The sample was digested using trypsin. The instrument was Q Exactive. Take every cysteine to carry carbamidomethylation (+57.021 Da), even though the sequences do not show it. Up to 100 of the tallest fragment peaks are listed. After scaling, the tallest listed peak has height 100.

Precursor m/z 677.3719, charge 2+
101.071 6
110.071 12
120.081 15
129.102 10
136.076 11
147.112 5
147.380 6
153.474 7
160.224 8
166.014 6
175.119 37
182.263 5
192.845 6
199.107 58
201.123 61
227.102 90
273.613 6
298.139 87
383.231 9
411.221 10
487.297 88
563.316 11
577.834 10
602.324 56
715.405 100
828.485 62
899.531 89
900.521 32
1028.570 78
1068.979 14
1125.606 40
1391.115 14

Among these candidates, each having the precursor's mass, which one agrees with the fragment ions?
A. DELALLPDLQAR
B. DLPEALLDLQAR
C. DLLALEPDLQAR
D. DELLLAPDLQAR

Result: B, DLPEALLDLQAR. Series b and y, matched ions: 3 for A, 8 for B, 5 for C and 3 for D.

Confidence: very strong, 99%
Ions assigned: y6 = 715.405, PE internal = 227.102, y8 = 899.531, y4 = 487.297, PEA internal = 298.139, y9 = 1028.570, y7 = 828.485, a2 = 201.123, PE-CO internal = 199.107, y5 = 602.324, y1 = 175.119, y10^2 = 563.316, LPEA internal = 411.221, imm Q = 101.071